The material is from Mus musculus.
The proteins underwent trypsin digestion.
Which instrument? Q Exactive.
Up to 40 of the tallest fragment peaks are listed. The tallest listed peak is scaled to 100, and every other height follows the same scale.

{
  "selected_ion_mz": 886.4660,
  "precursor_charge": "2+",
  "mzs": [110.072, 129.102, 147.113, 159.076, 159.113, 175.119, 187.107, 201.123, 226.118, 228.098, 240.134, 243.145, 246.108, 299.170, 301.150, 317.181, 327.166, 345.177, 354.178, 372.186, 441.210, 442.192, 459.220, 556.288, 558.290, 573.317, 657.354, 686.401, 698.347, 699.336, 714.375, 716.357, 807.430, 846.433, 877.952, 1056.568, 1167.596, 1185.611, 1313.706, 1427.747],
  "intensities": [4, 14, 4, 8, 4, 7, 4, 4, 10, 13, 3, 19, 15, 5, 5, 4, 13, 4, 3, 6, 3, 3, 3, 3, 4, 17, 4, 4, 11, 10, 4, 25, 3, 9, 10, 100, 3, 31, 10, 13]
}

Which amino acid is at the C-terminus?
Residue: arginine (R).

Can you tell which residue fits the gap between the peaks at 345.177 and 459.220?
Delta = 114.043; match: asparagine (N) (residue mass 114.043).

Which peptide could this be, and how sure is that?
SASVNKEPIC[Carbamidomethyl]LPGIMR [0.90]

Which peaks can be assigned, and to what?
{"175.119": "y1", "573.317": "y5", "686.401": "y6", "846.433": "y7", "1056.568": "y9", "1185.611": "y10", "1313.706": "y11", "657.354": "y11++", "1427.747": "y12", "714.375": "y12++", "807.430": "y14++", "159.076": "b2", "246.108": "b3", "345.177": "b4", "459.220": "b5", "716.357": "b7", "556.288": "y5-NH3", "1167.596": "y10-H2O", "228.098": "b3-H2O", "327.166": "b4-H2O", "441.210": "b5-H2O", "442.192": "b5-NH3", "698.347": "b7-H2O", "699.336": "b7-NH3", "317.181": "a4", "877.952": "p-NH3++", "159.113": "internal SV-CO", "187.107": "internal SV", "243.145": "internal NK", "301.150": "internal SVN", "354.178": "internal NKE-H2O", "372.186": "internal NKE"}

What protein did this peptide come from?
LIM domain only 7 (Lmo7, A0AAQ4VMW3), residues 1528 to 1543.

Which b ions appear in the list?
b2, b3, b4, b5 and b7.